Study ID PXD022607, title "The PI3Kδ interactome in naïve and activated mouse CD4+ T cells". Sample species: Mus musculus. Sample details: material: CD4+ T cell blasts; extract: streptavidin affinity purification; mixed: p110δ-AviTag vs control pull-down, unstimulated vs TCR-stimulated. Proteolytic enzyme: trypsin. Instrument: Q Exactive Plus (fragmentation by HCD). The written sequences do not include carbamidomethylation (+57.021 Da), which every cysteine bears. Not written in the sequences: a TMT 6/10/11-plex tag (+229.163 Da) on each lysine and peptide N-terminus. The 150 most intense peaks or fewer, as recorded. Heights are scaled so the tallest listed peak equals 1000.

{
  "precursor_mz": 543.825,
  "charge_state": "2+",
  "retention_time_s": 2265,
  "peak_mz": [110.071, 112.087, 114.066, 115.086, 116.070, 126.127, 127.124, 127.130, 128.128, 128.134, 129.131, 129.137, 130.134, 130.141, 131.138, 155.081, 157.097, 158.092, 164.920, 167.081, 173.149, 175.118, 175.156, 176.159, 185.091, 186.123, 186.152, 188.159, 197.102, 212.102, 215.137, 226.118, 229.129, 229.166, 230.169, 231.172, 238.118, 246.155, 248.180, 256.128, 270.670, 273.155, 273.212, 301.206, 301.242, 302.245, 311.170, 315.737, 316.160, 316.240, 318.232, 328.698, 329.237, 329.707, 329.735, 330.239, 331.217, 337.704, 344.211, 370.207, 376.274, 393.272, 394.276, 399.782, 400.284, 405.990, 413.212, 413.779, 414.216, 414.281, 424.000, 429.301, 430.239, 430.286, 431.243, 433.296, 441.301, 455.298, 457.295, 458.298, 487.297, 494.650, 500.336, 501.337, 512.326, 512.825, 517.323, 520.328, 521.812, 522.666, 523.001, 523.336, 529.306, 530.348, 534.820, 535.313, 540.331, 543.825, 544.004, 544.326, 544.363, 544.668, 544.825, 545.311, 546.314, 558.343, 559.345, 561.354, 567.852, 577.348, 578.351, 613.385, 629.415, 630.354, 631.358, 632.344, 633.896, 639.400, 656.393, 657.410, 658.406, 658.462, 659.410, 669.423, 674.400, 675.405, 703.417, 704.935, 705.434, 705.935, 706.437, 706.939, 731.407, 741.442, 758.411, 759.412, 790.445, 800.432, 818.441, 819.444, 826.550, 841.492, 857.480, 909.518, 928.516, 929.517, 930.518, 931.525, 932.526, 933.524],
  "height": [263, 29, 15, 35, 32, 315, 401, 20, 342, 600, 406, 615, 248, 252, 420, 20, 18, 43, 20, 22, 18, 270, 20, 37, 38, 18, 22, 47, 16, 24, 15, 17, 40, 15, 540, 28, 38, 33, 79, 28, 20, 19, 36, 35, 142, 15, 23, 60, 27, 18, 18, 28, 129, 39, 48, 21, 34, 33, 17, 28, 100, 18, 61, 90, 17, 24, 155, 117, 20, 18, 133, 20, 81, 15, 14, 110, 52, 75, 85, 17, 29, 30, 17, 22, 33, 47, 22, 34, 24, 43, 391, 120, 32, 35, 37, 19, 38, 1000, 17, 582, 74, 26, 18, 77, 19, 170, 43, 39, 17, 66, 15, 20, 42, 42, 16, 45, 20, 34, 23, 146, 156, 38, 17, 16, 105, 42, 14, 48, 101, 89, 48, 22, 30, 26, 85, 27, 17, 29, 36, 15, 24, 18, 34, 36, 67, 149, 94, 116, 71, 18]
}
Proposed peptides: {"VQTVPSAR": "firm"}
Modifications: only the fixed ones
Calculated mass: 1085.6396 Da
Bond coverage: 6 of 7
Source protein: Speckle targeted PIP5K1A-regulated poly(A) polymerase (Tut1, Q8R3F9)
Protein's organism: Mus musculus
Precursor neutral mass: 1085.635 Da
Annotated peaks:
precursor^2: 543.825
reporter ion: 129.137
reporter ion: 128.134
precursor^2 M+1: 544.326
cleaved tag: 230.169
reporter ion: 131.138
reporter ion: 129.131
reporter ion: 127.124
reporter ion: 128.128
reporter ion: 126.127
y1: 175.118
reporter ion: 130.141
reporter ion: 130.134
b3: 558.343
y4-NH3: 413.212
b4: 657.410
a1: 301.242
b1: 329.237
b2: 457.295
y7: 758.411
y4: 430.239
b3 M+1: 559.345
y1-NH3: 158.092
a4: 629.415
y6: 630.354
y2-NH3: 229.129
b3-H2O: 540.331
PSA-H2O internal: 238.118
precursor-H2O^2: 534.820
a3: 530.348
b4-H2O: 639.400
y2: 246.155
y5: 529.306
immonium R-NH3: 112.087
cleaved tag M+1: 231.172
PSA internal: 256.128
y3-NH3: 316.160
y7 M+1: 759.412
b1 M+1: 330.239
y4-NH3 M+1: 414.216
reporter ion: 127.130
a2: 429.301
precursor-NH3^2: 535.313
precursor^2 M+2: 544.825
b6: 841.492
b2 M+1: 458.298
y6 M+1: 631.358
a1 M+1: 302.245
y4 M+1: 431.243